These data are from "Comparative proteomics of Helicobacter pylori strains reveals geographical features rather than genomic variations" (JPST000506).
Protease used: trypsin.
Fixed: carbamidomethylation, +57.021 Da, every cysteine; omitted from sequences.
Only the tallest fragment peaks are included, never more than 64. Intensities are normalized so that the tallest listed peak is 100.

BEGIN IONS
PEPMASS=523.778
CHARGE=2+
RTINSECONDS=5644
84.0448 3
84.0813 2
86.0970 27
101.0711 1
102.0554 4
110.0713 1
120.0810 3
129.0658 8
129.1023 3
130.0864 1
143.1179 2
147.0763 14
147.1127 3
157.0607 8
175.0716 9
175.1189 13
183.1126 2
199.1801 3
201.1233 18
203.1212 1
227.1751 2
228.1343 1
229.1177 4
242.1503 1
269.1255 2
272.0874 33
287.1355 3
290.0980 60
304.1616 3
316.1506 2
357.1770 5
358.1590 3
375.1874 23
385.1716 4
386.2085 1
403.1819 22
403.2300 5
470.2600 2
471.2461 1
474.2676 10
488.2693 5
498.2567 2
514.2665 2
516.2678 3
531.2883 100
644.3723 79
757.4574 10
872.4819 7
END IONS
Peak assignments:
- y1 +R, 175.1189
- y2 +E, 304.1616
- y3 +V, 403.2300
- y4 +A, 474.2676
- y5 +G, 531.2883
- y6 +L, 644.3723
- y7 +I, 757.4574
- y8 +D, 872.4819
- b2 +SS, 175.0716
- b3 +D, 290.0980
- b4 +I, 403.1819
- b5 +L, 516.2678
- y2-NH3, 287.1355
- y5-NH3, 514.2665
- b2-H2O, 157.0607
- b3-H2O, 272.0874
- b4-H2O, 385.1716
- b5-H2O, 498.2567
- a2, 147.0763
- a4, 375.1874
- a5, 488.2693
- int(GA-CO), 101.0711
- int(GA), 129.0658
- int(IL-CO), 199.1801
- int(DI-CO), 201.1233
- int(IL), 227.1751
- int(GAV), 228.1343
- int(DI), 229.1177
- int(LGA), 242.1503
- int(SDI), 316.1506
- int(GAVE), 357.1770
- immonium E-H2O, 84.0448
- immonium L/I, 86.0970
- immonium E, 102.0554
ID: SSDILGAVER (0.99)
Formula: C43H75N13O17
Intensity explained: 95%
Backbone bonds with an ion: 8 of 9
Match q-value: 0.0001
Observed mass: 1045.541 Da